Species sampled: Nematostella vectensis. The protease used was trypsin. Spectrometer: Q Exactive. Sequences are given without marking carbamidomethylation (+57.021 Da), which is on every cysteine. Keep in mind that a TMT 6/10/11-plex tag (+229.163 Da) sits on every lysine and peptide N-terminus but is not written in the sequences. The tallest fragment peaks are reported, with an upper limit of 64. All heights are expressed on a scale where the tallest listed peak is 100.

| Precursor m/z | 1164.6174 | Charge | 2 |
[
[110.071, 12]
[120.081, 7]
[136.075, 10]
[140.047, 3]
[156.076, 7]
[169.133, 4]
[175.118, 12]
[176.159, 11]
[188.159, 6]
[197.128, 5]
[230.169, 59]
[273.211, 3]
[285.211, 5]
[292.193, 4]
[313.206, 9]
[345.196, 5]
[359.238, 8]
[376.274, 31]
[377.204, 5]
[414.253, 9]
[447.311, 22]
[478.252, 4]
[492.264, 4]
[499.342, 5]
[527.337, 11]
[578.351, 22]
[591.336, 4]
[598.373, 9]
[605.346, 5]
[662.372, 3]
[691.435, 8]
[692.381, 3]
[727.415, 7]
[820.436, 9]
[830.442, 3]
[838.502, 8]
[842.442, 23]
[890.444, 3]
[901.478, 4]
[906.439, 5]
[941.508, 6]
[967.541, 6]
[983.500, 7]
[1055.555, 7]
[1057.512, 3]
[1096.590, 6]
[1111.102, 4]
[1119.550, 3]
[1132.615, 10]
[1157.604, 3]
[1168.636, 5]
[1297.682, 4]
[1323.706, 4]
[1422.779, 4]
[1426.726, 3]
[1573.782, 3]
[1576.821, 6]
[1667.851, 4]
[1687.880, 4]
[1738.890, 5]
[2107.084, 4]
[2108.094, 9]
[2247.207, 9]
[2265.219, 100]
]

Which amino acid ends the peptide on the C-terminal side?
Lysine (K)

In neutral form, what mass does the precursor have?
2327.220 Da, i.e. (m/z − 1.00728) × 2.

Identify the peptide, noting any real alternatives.
M(ox)TLAEDVNLEEFIMAK
Estimated probability: 99%

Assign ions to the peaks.
- 120.081: imm. F
- 230.169: intact tag
- 376.274: y1
- 377.204: b1
- 414.253: b2-64
- 447.311: y2
- 478.252: b2
- 527.337: b3-64
- 578.351: y3
- 591.336: b3
- 598.373: b4-64
- 662.372: b4
- 691.435: y4
- 727.415: b5-64
- 838.502: y5
- 842.442: b6-64
- 906.439: b6
- 941.508: b7-64
- 967.541: y6
- 1055.555: b8-64
- 1096.590: y7
- 1119.550: b8
- 1132.615: parent-64(2+)
- 1168.636: b9-64
- 1297.682: b10-64
- 1323.706: y9
- 1422.779: y10
- 1426.726: b11-64
- 1573.782: b12-64

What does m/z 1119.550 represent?
That's b8 at m/z 1119.550, in other words the first 8 residues (MTLAEDVN), charge 1+.

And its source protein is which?
Uncharacterized protein (NEMVEDRAFT_v1g49000, A7SB03), residues 31 to 46.